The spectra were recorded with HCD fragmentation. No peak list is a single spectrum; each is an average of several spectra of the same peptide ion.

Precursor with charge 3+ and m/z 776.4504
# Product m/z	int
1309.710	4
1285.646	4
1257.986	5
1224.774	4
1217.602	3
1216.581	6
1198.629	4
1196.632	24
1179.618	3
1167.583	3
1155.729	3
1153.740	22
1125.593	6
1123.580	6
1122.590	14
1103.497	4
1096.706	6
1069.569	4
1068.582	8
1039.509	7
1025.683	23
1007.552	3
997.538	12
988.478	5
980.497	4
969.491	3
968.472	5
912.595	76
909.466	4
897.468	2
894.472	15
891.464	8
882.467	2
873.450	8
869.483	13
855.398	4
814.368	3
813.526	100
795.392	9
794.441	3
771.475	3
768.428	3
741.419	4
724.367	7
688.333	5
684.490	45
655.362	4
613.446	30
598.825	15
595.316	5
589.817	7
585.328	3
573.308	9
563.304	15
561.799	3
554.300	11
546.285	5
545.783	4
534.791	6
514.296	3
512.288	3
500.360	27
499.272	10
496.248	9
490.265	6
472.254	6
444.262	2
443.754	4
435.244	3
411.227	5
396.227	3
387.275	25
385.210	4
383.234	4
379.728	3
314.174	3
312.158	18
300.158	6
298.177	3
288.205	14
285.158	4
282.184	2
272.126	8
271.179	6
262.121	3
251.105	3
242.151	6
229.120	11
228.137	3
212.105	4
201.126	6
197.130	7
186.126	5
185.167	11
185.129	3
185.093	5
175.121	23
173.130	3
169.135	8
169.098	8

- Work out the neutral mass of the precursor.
  From (m/z − 1.00728) × 3 we get 2326.329 Da.

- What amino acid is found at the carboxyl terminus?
  R (arginine).

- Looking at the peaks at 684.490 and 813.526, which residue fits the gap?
  That is a gap of 129.036, so it matches glutamate (E) (residue mass 129.043).

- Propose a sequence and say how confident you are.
  * TTLLM(ox)A(me3)TGQQAGALVEALLVLR [99%]

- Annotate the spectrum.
  y1: 175.121
y2: 288.205
y3: 387.275
y4: 500.360
y5: 613.446
y6: 684.490
y7: 813.526
y8: 912.595
y9: 1025.683
y10: 1096.706
y11: 1153.740
y12: 1224.774
y2-17: 271.179
b2-18: 185.093
b3-18: 298.177
b13-17: 1285.646
int. AL: 185.129
int. VE-28: 201.126
int. VE: 229.120
int. GAL: 242.151
int. VEA: 300.158
int. EAL: 314.174